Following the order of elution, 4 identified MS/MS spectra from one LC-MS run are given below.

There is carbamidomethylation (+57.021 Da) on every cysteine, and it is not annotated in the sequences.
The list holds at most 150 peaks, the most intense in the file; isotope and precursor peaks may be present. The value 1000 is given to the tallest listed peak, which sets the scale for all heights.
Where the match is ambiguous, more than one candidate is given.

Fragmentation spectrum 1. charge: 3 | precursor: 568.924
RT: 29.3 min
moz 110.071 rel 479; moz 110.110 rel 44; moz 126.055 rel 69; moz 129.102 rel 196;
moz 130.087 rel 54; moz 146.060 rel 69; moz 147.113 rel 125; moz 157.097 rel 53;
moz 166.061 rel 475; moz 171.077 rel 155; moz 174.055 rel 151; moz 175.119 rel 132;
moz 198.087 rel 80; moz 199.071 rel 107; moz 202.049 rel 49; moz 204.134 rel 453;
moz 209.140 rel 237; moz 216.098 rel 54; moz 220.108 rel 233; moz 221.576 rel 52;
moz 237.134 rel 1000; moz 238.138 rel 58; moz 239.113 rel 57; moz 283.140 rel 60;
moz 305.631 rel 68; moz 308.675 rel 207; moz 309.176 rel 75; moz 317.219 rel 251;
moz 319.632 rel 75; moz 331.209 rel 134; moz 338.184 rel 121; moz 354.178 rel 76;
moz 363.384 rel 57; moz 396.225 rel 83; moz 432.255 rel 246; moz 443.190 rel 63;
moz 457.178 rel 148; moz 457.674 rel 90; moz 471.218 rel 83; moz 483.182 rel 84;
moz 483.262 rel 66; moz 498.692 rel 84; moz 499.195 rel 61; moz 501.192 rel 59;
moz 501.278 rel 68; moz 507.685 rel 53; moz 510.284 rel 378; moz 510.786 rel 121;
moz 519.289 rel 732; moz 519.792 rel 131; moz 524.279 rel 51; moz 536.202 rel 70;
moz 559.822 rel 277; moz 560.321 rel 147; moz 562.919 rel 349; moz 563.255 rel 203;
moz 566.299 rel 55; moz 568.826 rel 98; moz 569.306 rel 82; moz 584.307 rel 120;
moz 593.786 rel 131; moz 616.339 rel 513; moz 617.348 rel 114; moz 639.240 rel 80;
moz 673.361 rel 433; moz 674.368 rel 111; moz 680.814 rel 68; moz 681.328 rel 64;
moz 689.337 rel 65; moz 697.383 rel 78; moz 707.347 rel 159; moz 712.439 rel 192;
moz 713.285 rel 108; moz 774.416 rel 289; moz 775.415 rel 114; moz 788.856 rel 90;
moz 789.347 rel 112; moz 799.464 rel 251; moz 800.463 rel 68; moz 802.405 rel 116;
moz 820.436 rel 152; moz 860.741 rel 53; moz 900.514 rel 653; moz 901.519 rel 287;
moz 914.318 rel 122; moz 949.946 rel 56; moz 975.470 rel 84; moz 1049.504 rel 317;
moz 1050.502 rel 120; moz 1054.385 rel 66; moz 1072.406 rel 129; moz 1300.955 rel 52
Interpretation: QSESSHGW[Dioxidation]TGPSTGVR 90%
Mods: dioxidation on W8
Protein's organism: Homo sapiens
Order not fixed by the main ion series: G14-V15
Annotated peaks: 175.119 y1+ | 331.209 y3+ | 432.255 y4+ | 519.289 y5+ | 616.339 y6+ | 308.675 y6++ | 673.361 y7+ | 774.416 y8+ | 1049.504 y10+ | 593.786 y11++ | 680.814 y13++ | 788.856 y15++ | 216.098 b2+ | 713.285 b7+ | 501.278 y5-H2O+ | 975.470 y9-NH3+ | 198.087 b2-H2O+ | 199.071 b2-NH3+ | 501.192 b5-H2O+ | 639.240 b6-NH3+ | 319.632 b6-H2O++ | 914.318 b8-NH3+ | 457.178 b8-H2O++ | 457.674 b8-NH3++ | 1072.406 b10-NH3+ | 536.202 b10-H2O++ | 562.919 parent-H2O+++ | 129.102 GV-CO internal | 157.097 GV internal | 110.071 Imm-H | 309.176 y6++ 13C | 563.255 parent-H2O+++ 13C | 617.348 y6+ 13C | 674.368 y7+ 13C | 775.415 y8+ 13C | 1050.502 y10+ 13C

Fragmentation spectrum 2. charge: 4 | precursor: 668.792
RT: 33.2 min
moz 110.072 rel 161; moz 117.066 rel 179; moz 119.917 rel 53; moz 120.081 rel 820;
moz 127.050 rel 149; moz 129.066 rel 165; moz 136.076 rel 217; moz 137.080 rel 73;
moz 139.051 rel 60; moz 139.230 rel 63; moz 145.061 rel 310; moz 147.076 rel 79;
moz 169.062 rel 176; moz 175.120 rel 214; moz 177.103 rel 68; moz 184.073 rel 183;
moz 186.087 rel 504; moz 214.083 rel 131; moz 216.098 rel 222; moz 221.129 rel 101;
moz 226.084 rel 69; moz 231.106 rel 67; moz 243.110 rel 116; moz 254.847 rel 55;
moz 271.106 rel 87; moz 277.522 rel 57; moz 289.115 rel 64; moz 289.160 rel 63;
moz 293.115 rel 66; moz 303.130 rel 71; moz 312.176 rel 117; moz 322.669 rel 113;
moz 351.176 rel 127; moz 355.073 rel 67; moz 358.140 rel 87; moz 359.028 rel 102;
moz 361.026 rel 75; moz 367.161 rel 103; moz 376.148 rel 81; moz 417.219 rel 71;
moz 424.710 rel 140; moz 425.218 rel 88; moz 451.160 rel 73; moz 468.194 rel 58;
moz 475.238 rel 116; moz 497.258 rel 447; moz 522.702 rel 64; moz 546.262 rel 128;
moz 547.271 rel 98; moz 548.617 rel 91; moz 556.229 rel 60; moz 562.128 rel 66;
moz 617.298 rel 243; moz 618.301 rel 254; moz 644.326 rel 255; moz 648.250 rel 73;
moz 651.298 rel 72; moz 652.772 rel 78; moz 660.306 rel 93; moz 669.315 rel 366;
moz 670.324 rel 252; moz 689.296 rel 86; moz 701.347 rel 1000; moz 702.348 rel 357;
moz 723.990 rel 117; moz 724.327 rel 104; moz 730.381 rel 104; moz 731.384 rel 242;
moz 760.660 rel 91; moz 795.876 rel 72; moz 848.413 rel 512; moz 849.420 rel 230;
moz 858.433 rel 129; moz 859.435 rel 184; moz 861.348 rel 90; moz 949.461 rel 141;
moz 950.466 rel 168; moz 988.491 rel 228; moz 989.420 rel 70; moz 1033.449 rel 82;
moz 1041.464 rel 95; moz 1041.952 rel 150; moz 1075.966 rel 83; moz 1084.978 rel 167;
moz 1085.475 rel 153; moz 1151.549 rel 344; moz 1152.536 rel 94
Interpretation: GSGSSQSSGYGQHGSSSGQTFGFGQHR 90%
Mods: none
Protein's organism: Homo sapiens
Order not fixed by the main ion series: G1-S2, G3-S4, S8-Q19, G24-Q25
Annotated peaks: 175.120 y1+ | 312.176 y2+ | 497.258 y4+ | 644.326 y5+ | 322.669 y5++ | 701.347 y6+ | 351.176 y6++ | 848.413 y7+ | 424.710 y7++ | 949.461 y8+ | 475.238 y8++ | 1041.464 y20++ | 1084.978 y21++ | 145.061 b2+ | 289.115 b4+ | 376.148 b5+ | 989.420 y19-NH3++ | 1075.966 y21-H2O++ | 127.050 b2-H2O+ | 184.073 b3-H2O+ | 271.106 b4-H2O+ | 358.140 b5-H2O+ | 117.066 a2+ | 186.087 GQ internal | 216.098 SQ internal | 303.130 SSQ internal | 110.072 Imm-H | 120.081 Imm-F | 136.076 Imm-Y | 702.348 y6+ 13C | 849.420 y7+ 13C | 950.466 y8+ 13C | 1085.475 y21++ 13C

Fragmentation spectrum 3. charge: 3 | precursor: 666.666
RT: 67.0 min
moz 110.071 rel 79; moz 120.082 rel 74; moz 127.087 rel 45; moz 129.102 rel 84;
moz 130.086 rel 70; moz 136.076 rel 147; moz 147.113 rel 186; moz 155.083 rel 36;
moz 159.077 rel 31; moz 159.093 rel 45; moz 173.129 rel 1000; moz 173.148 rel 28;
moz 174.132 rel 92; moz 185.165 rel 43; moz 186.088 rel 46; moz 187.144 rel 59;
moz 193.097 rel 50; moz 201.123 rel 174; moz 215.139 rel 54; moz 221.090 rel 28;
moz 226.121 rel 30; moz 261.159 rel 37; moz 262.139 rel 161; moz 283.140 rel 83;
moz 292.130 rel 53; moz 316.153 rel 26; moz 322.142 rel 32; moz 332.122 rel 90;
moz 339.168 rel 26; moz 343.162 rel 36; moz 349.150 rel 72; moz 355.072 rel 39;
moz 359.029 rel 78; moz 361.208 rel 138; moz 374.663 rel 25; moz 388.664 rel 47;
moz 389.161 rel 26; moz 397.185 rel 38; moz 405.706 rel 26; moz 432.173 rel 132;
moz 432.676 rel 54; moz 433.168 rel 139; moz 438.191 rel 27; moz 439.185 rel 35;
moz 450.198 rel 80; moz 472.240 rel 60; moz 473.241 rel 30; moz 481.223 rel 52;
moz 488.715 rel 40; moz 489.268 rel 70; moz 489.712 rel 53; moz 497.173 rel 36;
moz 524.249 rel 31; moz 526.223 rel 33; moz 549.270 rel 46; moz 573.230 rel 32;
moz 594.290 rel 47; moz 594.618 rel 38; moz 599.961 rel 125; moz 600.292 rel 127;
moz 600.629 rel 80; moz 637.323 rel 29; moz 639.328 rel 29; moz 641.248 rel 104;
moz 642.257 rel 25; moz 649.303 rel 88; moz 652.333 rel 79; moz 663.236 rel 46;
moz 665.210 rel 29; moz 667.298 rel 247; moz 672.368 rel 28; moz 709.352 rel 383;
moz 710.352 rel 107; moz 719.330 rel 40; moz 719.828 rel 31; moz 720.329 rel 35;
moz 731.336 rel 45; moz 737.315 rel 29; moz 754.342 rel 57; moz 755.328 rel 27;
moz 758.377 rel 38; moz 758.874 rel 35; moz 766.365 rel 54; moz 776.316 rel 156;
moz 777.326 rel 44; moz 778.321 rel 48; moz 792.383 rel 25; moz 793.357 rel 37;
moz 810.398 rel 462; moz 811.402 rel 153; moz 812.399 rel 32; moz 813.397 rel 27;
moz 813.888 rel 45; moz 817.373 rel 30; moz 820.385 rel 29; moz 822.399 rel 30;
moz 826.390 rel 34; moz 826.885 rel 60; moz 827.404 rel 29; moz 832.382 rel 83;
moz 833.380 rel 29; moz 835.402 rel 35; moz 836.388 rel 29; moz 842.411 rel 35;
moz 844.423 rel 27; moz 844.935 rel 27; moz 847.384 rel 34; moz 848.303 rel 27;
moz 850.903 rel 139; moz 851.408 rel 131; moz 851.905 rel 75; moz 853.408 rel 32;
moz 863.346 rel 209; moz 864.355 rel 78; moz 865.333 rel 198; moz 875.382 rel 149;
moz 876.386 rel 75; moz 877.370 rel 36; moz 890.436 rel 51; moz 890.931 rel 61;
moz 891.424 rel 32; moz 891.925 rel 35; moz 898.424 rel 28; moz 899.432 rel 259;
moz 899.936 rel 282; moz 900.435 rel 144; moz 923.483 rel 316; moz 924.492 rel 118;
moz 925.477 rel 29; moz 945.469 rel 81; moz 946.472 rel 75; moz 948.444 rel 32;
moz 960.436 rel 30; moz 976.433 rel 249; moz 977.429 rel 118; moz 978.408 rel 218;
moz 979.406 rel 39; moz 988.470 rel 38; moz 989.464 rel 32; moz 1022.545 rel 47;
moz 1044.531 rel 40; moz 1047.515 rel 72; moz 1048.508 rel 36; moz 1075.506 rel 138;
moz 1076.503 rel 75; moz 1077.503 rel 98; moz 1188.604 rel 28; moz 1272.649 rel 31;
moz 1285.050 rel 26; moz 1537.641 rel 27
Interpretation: SLPGQNEDLVLTGYQVDK, carrying a sodium ion in place of a proton (+21.982 Da) at an undetermined site 90%
Protein's organism: Homo sapiens
Annotated peaks: 147.113 y1+ | 262.139 y2+ | 361.208 y3+ | 489.268 y4+ | 652.333 y5+ | 709.352 y6+ | 810.398 y7+ | 405.706 y7++ | 923.483 y8+ | 1022.545 y9+ | 1272.649 y11+ | 758.377 y13++ | 822.399 y14++ | 850.903 y15++ | 899.432 y16++ | 599.961 y16+++ | 201.123 b2+ | 863.346 b8+ | 976.433 b9+ | 1075.506 b10+ | 129.102 y1-H2O+ | 130.086 y1-NH3+ | 472.240 y4-NH3+ | 792.383 y7-H2O+ | 397.185 y7-NH3++ | 813.888 y14-NH3++ | 890.436 y16-H2O++ | 890.931 y16-NH3++ | 173.129 a2+ | 948.444 a9+ | 1047.515 a10+ | 127.087 PG-CO internal | 155.083 PG internal | 159.077 TG internal | 186.088 GQ internal | 187.144 LT-CO internal | 193.097 GY-CO internal | 215.139 LT internal | 221.090 GY internal | 283.140 PGQ internal | 292.130 YQ internal | 322.142 TGY internal | 343.162 QVD internal | 349.150 GYQ internal | 450.198 TGYQ internal | 526.223 PGQNE internal | 663.236 PGQNED[Cation:Na] internal | 136.076 Imm-Y | 174.132 a2+ 13C | 473.241 y4-NH3+ 13C | 600.292 y16+++ 13C | 600.629 y16+++ 13C2 | 710.352 y6+ 13C | 758.874 y13++ 13C | 811.402 y7+ 13C | 812.399 y7+ 13C2 | 813.397 y7+ 13C3 | 851.408 y15++ 13C | 851.905 y15++ 13C2 | 864.355 b8+ 13C | 899.936 y16++ 13C | 900.435 y16++ 13C2 | 924.492 y8+ 13C | 977.429 b9+ 13C | 1076.503 b10+ 13C | 1077.503 b10+ 13C2

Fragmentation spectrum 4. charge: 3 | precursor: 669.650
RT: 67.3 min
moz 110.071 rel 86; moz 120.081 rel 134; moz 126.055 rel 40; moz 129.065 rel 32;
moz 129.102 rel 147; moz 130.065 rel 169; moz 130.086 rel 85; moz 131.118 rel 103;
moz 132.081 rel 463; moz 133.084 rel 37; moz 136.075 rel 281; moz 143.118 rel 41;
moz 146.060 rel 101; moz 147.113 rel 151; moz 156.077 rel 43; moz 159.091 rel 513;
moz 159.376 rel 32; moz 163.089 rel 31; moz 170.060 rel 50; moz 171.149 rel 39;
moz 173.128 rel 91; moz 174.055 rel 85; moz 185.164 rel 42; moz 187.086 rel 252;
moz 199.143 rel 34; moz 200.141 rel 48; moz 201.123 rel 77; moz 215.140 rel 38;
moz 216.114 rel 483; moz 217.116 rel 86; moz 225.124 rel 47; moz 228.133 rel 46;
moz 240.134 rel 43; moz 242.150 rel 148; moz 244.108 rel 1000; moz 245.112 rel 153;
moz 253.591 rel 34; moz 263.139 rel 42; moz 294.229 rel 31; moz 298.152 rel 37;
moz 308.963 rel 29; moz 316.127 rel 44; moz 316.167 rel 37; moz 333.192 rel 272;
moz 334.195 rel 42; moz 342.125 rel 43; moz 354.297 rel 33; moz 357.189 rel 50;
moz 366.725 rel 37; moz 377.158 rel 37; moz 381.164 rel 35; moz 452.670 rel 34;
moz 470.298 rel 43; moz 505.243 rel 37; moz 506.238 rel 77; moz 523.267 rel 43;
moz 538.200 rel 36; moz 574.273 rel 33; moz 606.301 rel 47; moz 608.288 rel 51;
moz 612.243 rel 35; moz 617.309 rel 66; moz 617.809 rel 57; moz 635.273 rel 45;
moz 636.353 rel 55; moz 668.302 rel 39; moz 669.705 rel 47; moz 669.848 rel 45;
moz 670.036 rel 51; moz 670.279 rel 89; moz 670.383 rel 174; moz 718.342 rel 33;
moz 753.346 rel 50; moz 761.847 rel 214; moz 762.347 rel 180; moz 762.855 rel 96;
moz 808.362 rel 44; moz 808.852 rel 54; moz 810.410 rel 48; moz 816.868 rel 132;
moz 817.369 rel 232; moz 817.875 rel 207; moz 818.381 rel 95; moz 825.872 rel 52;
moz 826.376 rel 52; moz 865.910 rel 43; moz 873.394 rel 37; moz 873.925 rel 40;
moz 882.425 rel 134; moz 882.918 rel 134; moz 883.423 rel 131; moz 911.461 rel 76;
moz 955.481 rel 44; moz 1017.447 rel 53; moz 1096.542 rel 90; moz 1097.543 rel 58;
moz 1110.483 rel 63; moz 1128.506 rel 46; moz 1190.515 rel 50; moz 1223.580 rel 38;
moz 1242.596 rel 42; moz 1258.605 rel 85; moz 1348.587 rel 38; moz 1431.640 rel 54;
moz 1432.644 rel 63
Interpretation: GWLQSSDHGQTSSLW[Trp->Kynurenin]WK 90%
Mods: oxidation to kynurenine on W15
Protein's organism: Homo sapiens
Order not fixed by the main ion series: G1-W2, S6-D7, G9-Q10
Annotated peaks: 147.113 y1+ | 333.192 y2+ | 523.267 y3+ | 636.353 y4+ | 810.410 y6+ | 911.461 y7+ | 1096.542 y9+ | 617.309 y10++ | 718.342 y12++ | 761.847 y13++ | 825.872 y14++ | 882.425 y15++ | 244.108 b2+ | 357.189 b3+ | 129.102 y1-H2O+ | 130.086 y1-NH3+ | 316.167 y2-NH3+ | 506.238 y3-NH3+ | 608.288 y10-H2O++ | 753.346 y13-NH3++ | 816.868 y14-H2O++ | 817.369 y14-NH3++ | 873.925 y15-NH3++ | 216.114 a2+ | 173.128 SL-CO internal | 201.123 SL internal | 242.150 LQ internal | 377.158 W[Trp->Kynurenin]W internal | 110.071 Imm-H | 159.091 Imm-W | 217.116 a2+ 13C | 245.112 b2+ 13C | 334.195 y2+ 13C | 617.809 y10++ 13C | 762.347 y13++ 13C | 762.855 y13++ 13C2 | 817.875 y14-NH3++ 13C | 818.381 y14-NH3++ 13C2 | 826.376 y14++ 13C | 1097.543 y9+ 13C

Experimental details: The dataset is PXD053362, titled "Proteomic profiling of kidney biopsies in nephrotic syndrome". The sample was taken from Homo sapiens. Kidney biopsies from children and adults with idiopathic nephrotic syndrome, classified as minimal change disease or focal segmental glomerulosclerosis across three age groups, were laser-microdissected into glomeruli and tubulointerstitium and analysed by label-free proteomics. The aim was to find proteomic patterns related to histological pattern and age. The sample: material: laser-microdissected kidney biopsy tissue (FFPE); clinical group: idiopathic nephrotic syndrome. The enzyme used for digestion was trypsin. The instrument was Orbitrap Exploris 480, and the fragmentation method was HCD.